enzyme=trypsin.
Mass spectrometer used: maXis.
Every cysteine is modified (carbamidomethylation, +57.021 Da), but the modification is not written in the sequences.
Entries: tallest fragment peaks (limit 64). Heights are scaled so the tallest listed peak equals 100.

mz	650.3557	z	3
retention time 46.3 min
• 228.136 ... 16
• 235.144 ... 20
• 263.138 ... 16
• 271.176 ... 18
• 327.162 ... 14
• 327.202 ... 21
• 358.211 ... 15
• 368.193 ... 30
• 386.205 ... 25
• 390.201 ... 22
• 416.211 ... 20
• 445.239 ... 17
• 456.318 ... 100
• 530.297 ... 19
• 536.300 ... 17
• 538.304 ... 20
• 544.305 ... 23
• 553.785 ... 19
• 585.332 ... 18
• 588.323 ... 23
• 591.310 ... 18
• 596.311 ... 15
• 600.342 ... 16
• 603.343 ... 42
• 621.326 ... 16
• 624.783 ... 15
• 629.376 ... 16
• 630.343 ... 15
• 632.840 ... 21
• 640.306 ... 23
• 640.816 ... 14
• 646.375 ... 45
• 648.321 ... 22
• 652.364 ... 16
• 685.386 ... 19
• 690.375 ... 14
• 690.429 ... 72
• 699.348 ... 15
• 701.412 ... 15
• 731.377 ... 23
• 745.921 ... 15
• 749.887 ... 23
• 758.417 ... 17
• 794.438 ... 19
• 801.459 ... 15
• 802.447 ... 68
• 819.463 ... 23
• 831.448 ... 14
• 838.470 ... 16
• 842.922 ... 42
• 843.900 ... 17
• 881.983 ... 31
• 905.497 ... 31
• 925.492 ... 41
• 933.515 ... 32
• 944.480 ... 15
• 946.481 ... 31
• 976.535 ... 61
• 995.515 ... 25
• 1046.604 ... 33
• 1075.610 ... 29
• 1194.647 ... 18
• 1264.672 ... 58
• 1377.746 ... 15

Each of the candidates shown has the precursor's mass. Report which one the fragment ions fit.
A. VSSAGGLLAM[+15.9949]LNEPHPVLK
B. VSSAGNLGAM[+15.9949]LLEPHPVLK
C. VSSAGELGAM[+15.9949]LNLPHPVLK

A = VSSAGGLLAM[+15.9949]LNEPHPVLK. Counting the matched b and y ions gives 13 for A, 6 for B and 5 for C.

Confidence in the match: near certain, 99%
Explained peaks: 228.14 internal-GGL | 327.16 b_4-H2O | 456.32 y_4 | 588.32 y_10-H2O 2+ | 632.84 y_11 2+ | 685.39 b_8 | 690.43 y_6 | 745.92 y_13 2+ | 794.44 y_15-NH3 2+ | 801.46 y_7-H2O | 802.45 y_7-NH3 | 819.46 y_7 | 838.47 y_16 2+ | 881.98 y_17 2+ | 925.49 y_18 2+ | 933.52 y_8 | 1046.60 y_9 | 1264.67 y_11 | 1377.75 y_12